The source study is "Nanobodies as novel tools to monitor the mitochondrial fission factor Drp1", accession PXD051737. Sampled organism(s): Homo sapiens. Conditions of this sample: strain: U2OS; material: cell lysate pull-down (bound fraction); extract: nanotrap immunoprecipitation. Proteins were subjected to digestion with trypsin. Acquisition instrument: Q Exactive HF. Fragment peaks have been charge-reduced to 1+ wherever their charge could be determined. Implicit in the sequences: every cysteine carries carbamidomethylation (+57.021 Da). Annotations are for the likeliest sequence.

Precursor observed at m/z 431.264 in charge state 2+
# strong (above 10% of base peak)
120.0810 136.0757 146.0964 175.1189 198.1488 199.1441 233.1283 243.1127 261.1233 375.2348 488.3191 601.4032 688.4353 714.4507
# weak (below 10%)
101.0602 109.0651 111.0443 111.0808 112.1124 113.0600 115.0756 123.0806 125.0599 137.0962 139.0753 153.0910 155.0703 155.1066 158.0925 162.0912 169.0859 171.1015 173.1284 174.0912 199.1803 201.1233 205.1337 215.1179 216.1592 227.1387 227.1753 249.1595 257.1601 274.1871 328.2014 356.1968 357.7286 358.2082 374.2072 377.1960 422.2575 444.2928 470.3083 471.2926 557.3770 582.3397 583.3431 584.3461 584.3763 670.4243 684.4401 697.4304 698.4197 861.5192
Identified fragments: 175.1189 y1 +R | 274.1871 y2 +V | 375.2348 y3 +T | 488.3191 y4 +L | 601.4032 y5 +I | 688.4353 y6 +S | 174.0912 b1 +[Delta:H(2)C(2)]-F | 261.1233 b2 +S | 374.2072 b3 +I | 158.0925 y1-17 | 257.1601 y2-17 | 358.2082 y3-17 | 470.3083 y4-18 | 471.2926 y4-17 | 584.3763 y5-17 | 670.4243 y6-18 | 243.1127 b2-18 | 356.1968 b3-18 | 146.0964 a1 | 233.1283 a2 | 422.2575 p-18^2 | 861.5192 p | 173.1284 internal SI-28 | 199.1803 internal IL-28 | 201.1233 internal SI | 227.1753 internal IL | 120.0810 immonium F
Possible identities:
1) [Delta:H(2)C(2)]-FSILTVR - good
Monoisotopic mass: 860.5120 Da
Explained intensity: 75%
Bonds covered: 6 of 6
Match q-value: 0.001